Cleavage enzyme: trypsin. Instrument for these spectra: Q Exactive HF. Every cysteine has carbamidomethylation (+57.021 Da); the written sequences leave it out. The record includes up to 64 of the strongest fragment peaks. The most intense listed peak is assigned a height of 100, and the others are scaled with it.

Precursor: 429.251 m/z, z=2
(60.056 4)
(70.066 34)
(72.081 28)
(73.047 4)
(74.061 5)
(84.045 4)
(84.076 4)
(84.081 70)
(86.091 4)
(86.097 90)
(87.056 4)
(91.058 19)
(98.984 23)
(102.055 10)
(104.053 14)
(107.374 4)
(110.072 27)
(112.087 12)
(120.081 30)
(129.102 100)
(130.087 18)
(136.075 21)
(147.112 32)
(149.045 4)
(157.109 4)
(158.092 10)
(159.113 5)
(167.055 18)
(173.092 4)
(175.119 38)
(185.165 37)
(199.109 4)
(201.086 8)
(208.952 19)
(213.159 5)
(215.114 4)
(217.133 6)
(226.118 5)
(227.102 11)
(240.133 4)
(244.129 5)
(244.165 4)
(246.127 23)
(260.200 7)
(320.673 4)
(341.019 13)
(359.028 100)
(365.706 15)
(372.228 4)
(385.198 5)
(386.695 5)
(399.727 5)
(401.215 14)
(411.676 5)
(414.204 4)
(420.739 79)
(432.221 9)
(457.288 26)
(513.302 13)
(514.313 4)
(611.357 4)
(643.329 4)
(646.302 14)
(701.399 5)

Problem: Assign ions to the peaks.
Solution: 175.119 y1, 701.399 y6, 414.204 b3, 157.109 y1-H2O, 158.092 y1-NH3, 215.114 y2-NH3, 420.739 p-NH3++, 72.081 imm(V), 84.045 imm(E-H2O), 86.097 imm(L/I), 102.055 imm(E), 112.087 imm(R-NH3)

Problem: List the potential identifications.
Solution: REQVLGR (strong)

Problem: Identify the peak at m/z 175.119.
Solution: You are looking at y1 at m/z 175.119, which corresponds to the last residue (R), charge 1+.

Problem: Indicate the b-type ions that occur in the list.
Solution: b3.

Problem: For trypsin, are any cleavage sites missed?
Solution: 1, on the C-terminal side of R1.

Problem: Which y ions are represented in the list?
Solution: y1 and y6.